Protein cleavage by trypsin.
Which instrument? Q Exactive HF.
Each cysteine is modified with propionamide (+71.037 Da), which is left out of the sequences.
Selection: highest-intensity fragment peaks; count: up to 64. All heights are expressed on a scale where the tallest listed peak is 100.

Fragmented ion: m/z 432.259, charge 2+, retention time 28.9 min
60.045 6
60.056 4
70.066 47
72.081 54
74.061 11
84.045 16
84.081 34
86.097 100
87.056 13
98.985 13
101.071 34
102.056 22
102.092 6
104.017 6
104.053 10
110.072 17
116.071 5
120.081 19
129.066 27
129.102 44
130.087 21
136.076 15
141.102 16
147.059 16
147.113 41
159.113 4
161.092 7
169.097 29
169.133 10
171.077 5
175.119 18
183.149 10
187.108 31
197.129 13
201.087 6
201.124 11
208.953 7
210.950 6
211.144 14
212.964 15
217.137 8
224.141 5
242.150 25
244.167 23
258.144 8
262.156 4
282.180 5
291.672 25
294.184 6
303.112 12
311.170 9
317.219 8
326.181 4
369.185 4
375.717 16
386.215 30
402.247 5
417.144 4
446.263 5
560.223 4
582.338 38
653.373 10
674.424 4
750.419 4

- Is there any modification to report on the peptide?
  No, nothing to report.

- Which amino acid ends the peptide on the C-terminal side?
  R, arginine.

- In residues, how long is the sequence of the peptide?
  9 residues in total.

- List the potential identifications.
  - IPAPVPGGR (confidence 98%)

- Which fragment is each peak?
  70.066 → imm(P)
72.081 → imm(V)
86.097 → imm(L/I)
175.119 → y1
183.149 → a2
211.144 → b2
282.180 → b3
291.672 → y6 2+
311.170 → VPGG internal
369.185 → y4-NH3
375.717 → y8 2+
386.215 → y4
582.338 → y6
653.373 → y7
750.419 → y8